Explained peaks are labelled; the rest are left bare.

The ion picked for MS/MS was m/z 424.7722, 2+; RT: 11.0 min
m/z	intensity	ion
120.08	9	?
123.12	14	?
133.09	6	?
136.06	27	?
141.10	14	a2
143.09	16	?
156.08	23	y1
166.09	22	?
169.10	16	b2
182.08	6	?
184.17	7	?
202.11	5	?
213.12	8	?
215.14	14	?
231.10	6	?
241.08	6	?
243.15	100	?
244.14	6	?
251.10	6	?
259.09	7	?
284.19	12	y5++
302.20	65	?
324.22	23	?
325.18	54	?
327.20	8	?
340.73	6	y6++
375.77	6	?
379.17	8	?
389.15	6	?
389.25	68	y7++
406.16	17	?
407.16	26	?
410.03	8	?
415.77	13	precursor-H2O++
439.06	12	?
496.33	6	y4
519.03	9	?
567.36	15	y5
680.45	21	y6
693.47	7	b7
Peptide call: APLAKVIH - high
Modified residues: none
Bonds covered: 5 of 7
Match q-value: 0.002
Measured neutral mass: 847.530 Da
Residues the ladder does not order: K5-I7

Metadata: Source species: Homo sapiens. The analysis was done without digesting the sample with a protease. MS2 fragmentation method: HCD.